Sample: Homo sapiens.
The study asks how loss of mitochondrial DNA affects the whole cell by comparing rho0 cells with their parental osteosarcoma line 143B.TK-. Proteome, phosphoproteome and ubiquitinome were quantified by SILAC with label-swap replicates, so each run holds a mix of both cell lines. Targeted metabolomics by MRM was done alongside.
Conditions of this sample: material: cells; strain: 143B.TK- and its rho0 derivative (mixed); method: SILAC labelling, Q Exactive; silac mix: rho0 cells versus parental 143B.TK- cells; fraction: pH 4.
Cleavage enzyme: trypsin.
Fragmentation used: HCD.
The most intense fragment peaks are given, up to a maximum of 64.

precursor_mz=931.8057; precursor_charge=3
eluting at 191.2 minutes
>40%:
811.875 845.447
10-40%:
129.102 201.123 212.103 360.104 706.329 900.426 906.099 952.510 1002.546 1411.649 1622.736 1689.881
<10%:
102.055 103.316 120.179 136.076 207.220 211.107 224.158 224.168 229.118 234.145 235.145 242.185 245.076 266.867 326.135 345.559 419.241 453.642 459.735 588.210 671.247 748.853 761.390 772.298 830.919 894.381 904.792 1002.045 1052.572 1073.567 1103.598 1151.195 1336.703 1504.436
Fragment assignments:
234.145	y2 +SK
761.390	y6
1073.567	y9 +AQL
1689.881	y15
845.447	y15^2+
952.510	y17^2+ +TI
1002.045	y18^2+ +V
1052.572	y19^2+ +T
229.118	b2 +EV
588.210	b5 +DED
129.102	y1-18
211.107	b2-18
326.135	b3-18
671.247	b6-18
772.298	b7-18
102.055	a1
201.123	a2
360.104	DED internal
136.076	imm(Y)
1002.546	y18^2+ M+1
Top hit: EVDEDTTVTIPSAVYVAQLYHQVSK as its M+1 isotope [0.90]
Modifications: none
Elemental formula: C124H194N30O43
Theoretical neutral mass: 2791.3916 Da
Intensity explained: 46%
Backbone bonds with an ion: 9 of 24
From protein: Kinetochore protein Spc24 (SPC24, Q8NBT2)
Species: Homo sapiens
Observed mass: 2792.395 Da (M+1 peak)